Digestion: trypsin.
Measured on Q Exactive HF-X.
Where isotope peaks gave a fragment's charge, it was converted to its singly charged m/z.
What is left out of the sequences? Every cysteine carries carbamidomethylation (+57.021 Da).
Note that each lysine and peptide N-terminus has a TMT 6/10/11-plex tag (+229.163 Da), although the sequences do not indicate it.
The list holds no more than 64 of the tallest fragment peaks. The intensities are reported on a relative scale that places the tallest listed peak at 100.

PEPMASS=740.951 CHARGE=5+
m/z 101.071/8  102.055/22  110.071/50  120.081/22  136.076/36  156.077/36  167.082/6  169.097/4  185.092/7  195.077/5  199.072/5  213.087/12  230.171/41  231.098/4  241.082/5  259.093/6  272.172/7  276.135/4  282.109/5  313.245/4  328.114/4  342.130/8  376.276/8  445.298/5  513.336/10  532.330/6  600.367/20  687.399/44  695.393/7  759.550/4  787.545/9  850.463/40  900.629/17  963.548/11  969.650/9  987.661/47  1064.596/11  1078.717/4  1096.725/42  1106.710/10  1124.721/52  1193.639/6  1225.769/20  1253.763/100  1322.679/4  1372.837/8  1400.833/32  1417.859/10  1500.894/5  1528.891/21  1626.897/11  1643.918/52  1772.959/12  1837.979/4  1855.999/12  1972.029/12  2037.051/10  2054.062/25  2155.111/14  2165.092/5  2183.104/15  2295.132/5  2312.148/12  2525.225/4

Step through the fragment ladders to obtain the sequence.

Neutral precursor mass: 3699.719 Da, from m/z 740.951 at charge 5+.

y ladder as read from the C-terminus, with water plus a proton (19.018) as the base:
y1 156.077: +137.059 = H
y2 513.336: +357.259 = K(+229.16)
y3 600.367: +87.031 = S
y4 687.399: +87.032 = S
y5 850.463: +163.064 = Y
y6 963.548: +113.085 = L/I
y7 1064.596: +101.048 = T
y8 1193.639: +129.043 = E
y9 1322.679: +129.040 = E
Whole peptide (MH+) minus the last y ion: 2378.05 = an unassigned stretch

Starting from a proton (1.007), the b series reads from the N-terminus:
b(n) 787.545: +786.538 = an unassigned stretch
b(n) 900.629: +113.084 = L/I
b(n) 987.661: +87.032 = S
b(n) 1124.721: +137.060 = H
b(n) 1253.763: +129.042 = E
b(n) 1400.833: +147.070 = F
b(n) 1528.891: +128.058 = Q
b(n) 1643.918: +115.027 = D
b(n) 1772.959: +129.041 = E

b 1772.959 plus y 1322.679 differs from the neutral mass plus two protons by 606.10 = an unassigned stretch

The steps fix [786.538]LSHEFQDE[606.10]EETLYSSKH, where a mass stands for residues that they leave open. Leu and Ile weigh the same, so both are written L.

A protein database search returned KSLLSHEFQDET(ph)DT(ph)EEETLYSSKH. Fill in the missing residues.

786.538: (tmt)-K(tmt)SL, 786.537 by calculation
606.10: T(ph)DT(ph)E, 606.098 by calculation
Whole peptide: calculated 3699.720 Da, measured 3699.719.

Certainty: 99%
Ions assigned:
m/z 1253.76: b7
m/z 1124.72: b6
m/z 1643.92: b10
m/z 110.07: H immonium
m/z 987.66: b5
m/z 687.40: y4
m/z 1096.73: a6
m/z 230.17: intact tag
m/z 850.46: y5
m/z 136.08: Y immonium
m/z 156.08: y1
m/z 1400.83: b8
m/z 120.08: F immonium
m/z 102.06: E immonium
m/z 1528.89: b9
m/z 1225.77: a7
m/z 600.37: y3
m/z 900.63: b4
m/z 213.09: internal ET-18
m/z 1856.00: b12-98
m/z 1772.96: b11
m/z 963.55: y6
m/z 1064.60: y7
m/z 1626.90: b10-17
m/z 1106.71: b6-18
m/z 513.34: y2
m/z 787.55: b3
m/z 969.65: b5-18
m/z 1372.84: a8
m/z 101.07: Q immonium
m/z 695.39: internal YSSK
m/z 532.33: internal SSK
m/z 1193.64: y8
m/z 259.09: internal EE
m/z 241.08: internal EE-18
m/z 445.30: internal SK
m/z 1500.89: a9
m/z 231.10: internal ET
m/z 1322.68: y9
m/z 276.14: internal FQ
m/z 759.55: a3